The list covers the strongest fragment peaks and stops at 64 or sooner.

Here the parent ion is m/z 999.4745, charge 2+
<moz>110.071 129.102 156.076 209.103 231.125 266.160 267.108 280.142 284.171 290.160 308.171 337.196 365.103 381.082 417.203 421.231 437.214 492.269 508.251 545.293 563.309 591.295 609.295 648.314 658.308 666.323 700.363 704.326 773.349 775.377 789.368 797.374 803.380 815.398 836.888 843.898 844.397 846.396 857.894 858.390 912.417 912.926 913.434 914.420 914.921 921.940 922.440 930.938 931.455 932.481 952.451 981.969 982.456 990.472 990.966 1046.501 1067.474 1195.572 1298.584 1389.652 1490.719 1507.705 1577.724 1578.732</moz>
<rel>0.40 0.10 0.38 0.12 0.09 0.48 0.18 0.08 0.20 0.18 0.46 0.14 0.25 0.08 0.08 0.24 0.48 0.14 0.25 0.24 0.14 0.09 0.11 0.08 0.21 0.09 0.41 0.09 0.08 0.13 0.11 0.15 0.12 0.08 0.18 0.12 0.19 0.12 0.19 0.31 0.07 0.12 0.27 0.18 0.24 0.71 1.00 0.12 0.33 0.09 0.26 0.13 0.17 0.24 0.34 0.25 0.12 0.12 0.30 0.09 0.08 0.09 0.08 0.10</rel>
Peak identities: 156.076 -> y1, 284.171 -> y2, 421.231 -> y3, 492.269 -> y4, 563.309 -> y5, 700.363 -> y6, 815.398 -> y7, 952.451 -> y8, 1067.474 -> y9, 1195.572 -> y10, 1389.652 -> y12, 1490.719 -> y13, 914.420 -> y16 2+, 308.171 -> b3, 437.214 -> b4, 508.251 -> b5, 609.295 -> b6, 666.323 -> b7, 803.380 -> b8, 1046.501 -> b10, 1298.584 -> b12, 1577.724 -> b15, 789.368 -> b15 2+, 857.894 -> b16 2+, 921.940 -> b17 2+, 266.160 -> y2-H2O, 797.374 -> y7-H2O, 658.308 -> y11-NH3 2+, 836.888 -> y15-H2O 2+, 290.160 -> b3-H2O, 591.295 -> b6-H2O, 648.314 -> b7-H2O, 912.926 -> b17-H2O 2+, 913.434 -> b17-NH3 2+, 990.472 -> parent-H2O 2+, 990.966 -> parent-NH3 2+, 209.103 -> int. HA, 267.108 -> int. HE, 280.142 -> int. HAA, 337.196 -> int. AHK, 417.203 -> int. HAAH, 110.071 -> immonium H, 858.390 -> b16 2+ isotope, 914.921 -> y16 2+ isotope, 922.440 -> b17 2+ isotope, 1578.732 -> b15 isotope
Candidates, best first: {"AVHEATGHKDHDHAAHKH": 0.99}
Formula: C84H124N32O26
Bond coverage: 16 of 17
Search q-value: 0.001
Order taken from the database: A1-V2

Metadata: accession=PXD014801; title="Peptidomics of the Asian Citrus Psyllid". The specimen is from Diaphorina citri. Peptides extracted with phenol, chloroform/methanol or TCA/acetone methods, separated by centrifugal ultrafiltration, desalted, and analysed by high-resolution LC-MS/MS on an Orbitrap Fusion Lumos. Digestion enzyme: none used. MS/MS acquired on Orbitrap Fusion Lumos.